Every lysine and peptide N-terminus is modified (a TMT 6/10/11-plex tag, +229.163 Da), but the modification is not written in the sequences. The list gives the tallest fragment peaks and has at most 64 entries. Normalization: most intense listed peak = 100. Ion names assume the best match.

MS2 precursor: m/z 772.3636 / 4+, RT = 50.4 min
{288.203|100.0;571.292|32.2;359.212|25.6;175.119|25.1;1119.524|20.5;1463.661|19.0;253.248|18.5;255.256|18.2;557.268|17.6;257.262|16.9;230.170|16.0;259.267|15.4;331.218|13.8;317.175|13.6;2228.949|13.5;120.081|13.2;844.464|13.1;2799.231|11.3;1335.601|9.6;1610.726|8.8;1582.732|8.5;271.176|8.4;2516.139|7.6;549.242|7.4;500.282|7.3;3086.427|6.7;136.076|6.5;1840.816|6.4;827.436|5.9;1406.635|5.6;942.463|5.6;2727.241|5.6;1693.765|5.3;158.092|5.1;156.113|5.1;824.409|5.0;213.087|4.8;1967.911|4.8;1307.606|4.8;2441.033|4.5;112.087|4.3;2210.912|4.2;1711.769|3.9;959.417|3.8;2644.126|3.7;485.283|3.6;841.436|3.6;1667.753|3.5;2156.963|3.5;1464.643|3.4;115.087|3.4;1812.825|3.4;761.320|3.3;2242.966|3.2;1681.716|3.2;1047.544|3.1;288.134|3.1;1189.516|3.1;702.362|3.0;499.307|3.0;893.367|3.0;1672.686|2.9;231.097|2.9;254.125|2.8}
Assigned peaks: 175.12 y1 | 288.20 y2 | 500.28 y4 | 844.46 y7 | 1967.91 y17 | 2516.14 y21 | 359.21 b1 | 571.29 b3 | 841.44 b5 | 1119.52 b7 | 1335.60 b9 | 1406.64 b10 | 1463.66 b11 | 1610.73 b12 | 1711.77 b13 | 1840.82 b14 | 2242.97 b17 | 2799.23 b22 | 158.09 y1-NH3 | 271.18 y2-NH3 | 827.44 y7-NH3 | 942.46 y8-NH3 | 824.41 b5-NH3 | 1693.77 b13-H2O | 331.22 a1 | 1307.61 a9 | 1582.73 a12 | 1812.83 a14 | 3086.43 prec | 213.09 internal PD | 231.10 internal TE | 288.13 internal TW | 549.24 internal DNRY | 761.32 internal PDNRYD | 112.09 imm(R-NH3) | 120.08 imm(F) | 136.08 imm(Y) | 230.17 whole tag
Top hit: EPDNRYDSEAGFTETWDSTRPDLR 0.99
PTMs: only the fixed ones
Theoretical neutral mass: 3085.4216 Da
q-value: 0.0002
Order taken from the database: P2-D3, N4-R5, Y6-D7, S8-E9, T15-D17, S18-R20, P21-D22

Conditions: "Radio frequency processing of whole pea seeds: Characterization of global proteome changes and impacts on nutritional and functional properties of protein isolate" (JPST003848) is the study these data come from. The sample was prepared from Lathyrus oleraceus subsp. oleraceus. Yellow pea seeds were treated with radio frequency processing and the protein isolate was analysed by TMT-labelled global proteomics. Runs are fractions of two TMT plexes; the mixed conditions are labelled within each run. Recorded for this sample: material: seed protein isolate. Proteins were subjected to digestion with trypsin. Acquisition instrument: Q Exactive.